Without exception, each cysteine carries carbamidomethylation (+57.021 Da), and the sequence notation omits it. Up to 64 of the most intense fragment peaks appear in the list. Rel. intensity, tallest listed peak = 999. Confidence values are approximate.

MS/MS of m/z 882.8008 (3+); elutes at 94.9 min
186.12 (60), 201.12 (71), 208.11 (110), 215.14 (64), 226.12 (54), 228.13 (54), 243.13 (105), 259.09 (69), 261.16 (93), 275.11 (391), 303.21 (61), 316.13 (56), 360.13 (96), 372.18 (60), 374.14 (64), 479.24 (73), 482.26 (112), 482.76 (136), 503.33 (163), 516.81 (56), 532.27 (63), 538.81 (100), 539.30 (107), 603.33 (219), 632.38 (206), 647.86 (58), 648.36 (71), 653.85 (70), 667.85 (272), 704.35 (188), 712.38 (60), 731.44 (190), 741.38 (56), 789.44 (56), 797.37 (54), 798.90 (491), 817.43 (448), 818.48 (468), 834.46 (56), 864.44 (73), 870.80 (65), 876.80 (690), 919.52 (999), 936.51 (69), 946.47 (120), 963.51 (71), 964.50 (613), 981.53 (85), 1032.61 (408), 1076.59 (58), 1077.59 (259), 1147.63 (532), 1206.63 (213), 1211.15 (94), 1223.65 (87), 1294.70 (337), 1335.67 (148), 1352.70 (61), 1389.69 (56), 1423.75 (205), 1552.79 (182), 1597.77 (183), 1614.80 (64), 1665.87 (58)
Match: QPGGRPGALFLEEFDITSVESLKR
Posterior probability: 0.99
PTMs: none; Cleavages seen: 15 of 23; Source protein: NAD(P)-binding domain-containing protein (CHLRE_06g274650v5, A0A2K3DNJ3); Protein positions: 160-183; Precursor neutral mass: 2645.381 Da; Stretches of unproven order: Q1-P2, G3-A8, S21-L22, K23-R24
Annotation:
186.12 60 unassigned
201.12 71 int(SL)
208.11 110 b2-H2O
215.14 64 int(IT)
226.12 54 b2
228.13 54 unassigned
243.13 105 int(LE)
259.09 69 int(EE)
261.16 93 unassigned
275.11 391 unassigned
303.21 61 y2
316.13 56 unassigned
360.13 96 unassigned
372.18 60 int(LEE)
374.14 64 unassigned
479.24 73 b5-NH3
482.26 112 b10-H2O++
482.76 136 b10-NH3++
503.33 163 y4
516.81 56 y9++
532.27 63 unassigned
538.81 100 b11-H2O++
539.30 107 b11-NH3++
603.33 219 b12-H2O++
632.38 206 y5
647.86 58 y11++
648.36 71 y11++ M+1
653.85 70 unassigned
667.85 272 b13-H2O++
704.35 188 b8-NH3
712.38 60 y12++
731.44 190 y6
741.38 56 b14-H2O++
789.44 56 unassigned
797.37 54 unassigned
798.90 491 b15-H2O++
817.43 448 b9-NH3
818.48 468 y7
834.46 56 b9
864.44 73 b16++
870.80 65 unassigned
876.80 690 p-H2O+++
919.52 999 y8
936.51 69 unassigned
946.47 120 unassigned
963.51 71 y16++
964.50 613 b10-NH3
981.53 85 b10
1032.61 408 y9
1076.59 58 unassigned
1077.59 259 b11-NH3
1147.63 532 y10
1206.63 213 b12-NH3
1211.15 94 y22++
1223.65 87 b12
1294.70 337 y11
1335.67 148 b13-NH3
1352.70 61 b13
1389.69 56 unassigned
1423.75 205 y12
1552.79 182 y13
1597.77 183 b15-NH3
1614.80 64 b15
1665.87 58 y14

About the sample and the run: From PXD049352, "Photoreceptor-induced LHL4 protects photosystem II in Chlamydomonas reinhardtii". Origin (species): Chlamydomonas reinhardtii. The protease used was trypsin. Instrument used: Orbitrap Exploris 480.